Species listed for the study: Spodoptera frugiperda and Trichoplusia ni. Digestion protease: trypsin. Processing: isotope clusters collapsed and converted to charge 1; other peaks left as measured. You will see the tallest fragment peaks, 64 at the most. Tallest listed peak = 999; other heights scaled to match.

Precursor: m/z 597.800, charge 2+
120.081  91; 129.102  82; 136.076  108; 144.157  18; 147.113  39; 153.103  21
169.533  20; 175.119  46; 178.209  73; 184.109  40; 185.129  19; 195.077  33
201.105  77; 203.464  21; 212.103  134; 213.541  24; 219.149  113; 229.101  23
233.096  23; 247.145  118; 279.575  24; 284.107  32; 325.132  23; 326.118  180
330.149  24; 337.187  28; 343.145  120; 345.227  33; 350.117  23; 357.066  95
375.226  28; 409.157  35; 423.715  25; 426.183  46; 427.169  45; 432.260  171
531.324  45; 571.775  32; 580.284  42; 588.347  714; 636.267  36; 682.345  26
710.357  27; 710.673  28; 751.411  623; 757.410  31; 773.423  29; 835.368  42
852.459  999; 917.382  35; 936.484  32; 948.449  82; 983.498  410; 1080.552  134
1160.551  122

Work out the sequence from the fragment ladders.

For the precursor at m/z 597.800 in charge state 2+, the neutral mass is 1193.585 Da.

We read the y series from the C-terminus, starting from water plus a proton (19.018):
y1 175.119: +156.101 = R
y3 345.227: +170.108 = possibly A + V, or G + L/I (order not shown)
y4 432.260: +87.033 = S
y5 531.324: +99.064 = V
y6 588.347: +57.023 = G
y7 751.411: +163.064 = Y
y8 852.459: +101.048 = T
y9 983.498: +131.039 = M
y10 1080.552: +97.054 = P
Final y -> MH+: 114.04 = N

Reading from the N-terminal end, the b series starts at a proton (1.007):
b2 212.103: +211.096 = possibly N + P (order not shown)
b3 343.145: +131.042 = M

What the steps support is NPMTYGVS<170.108>R; they leave the rest open.

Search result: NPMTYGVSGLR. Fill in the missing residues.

- GL: calculated 170.106, observed 170.108
The whole peptide comes to 1193.586 Da, against 1193.585 measured.

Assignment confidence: confident
Assignments: imm Y (136.076) | y1 (175.119) | a2 (184.109) | b2-NH3 (195.077) | internal PM-CO (201.105) | b2 (212.103) | internal PM (229.101) | internal MT (233.096) | b3-H2O (325.132) | b3-NH3 (326.118) | internal PMT (330.149) | b3 (343.145) | y3 (345.227) | b4-H2O (426.183) | b4-NH3 (427.169) | y4 (432.260) | y5 (531.324) | y6 (588.347) | y7 (751.411) | y8 (852.459) | y9 (983.498) | y10 (1080.552)